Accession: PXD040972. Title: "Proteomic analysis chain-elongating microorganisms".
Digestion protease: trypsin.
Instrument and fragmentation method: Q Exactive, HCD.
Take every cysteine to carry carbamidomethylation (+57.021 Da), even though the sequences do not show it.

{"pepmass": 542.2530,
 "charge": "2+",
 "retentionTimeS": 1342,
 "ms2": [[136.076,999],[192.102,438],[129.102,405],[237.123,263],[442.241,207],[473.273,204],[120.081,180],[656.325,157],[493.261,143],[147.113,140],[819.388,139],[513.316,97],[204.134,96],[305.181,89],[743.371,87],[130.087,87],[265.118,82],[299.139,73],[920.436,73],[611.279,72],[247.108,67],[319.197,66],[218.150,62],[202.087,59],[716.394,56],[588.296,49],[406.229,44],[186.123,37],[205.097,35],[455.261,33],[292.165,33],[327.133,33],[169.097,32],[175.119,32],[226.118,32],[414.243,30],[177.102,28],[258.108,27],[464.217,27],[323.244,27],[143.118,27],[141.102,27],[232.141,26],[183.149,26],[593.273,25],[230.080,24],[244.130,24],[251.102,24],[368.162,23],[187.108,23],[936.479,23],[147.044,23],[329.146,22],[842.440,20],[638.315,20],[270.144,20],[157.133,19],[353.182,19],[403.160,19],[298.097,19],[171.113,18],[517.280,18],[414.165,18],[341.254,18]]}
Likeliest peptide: YTYYSSTAK
Confidence: 0.99
Alternative assignments: none
PTMs: none; Theoretical neutral mass: 1082.4920 Da; Explained intensity: 54%; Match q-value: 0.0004; Residues whose order the peaks leave open: none
Fragment ions:
| m/z | ion |
|---|---|
| 129.102 | y1-H2O+ |
| 130.087 | y1-NH3+ |
| 136.076 | imm(Y) |
| 147.113 | y1+ |
| 218.150 | y2+ |
| 237.123 | a2+ |
| 247.108 | b2-H2O+ |
| 251.102 | internal YS |
| 265.118 | b2+ |
| 299.139 | internal YY-CO |
| 319.197 | y3+ |
| 327.133 | internal YY |
| 406.229 | y4+ |
| 414.165 | internal YYS |
| 493.261 | y5+ |
| 638.315 | y6-H2O+ |
| 656.325 | y6+ |
| 819.388 | y7+ |
| 920.436 | y8+ |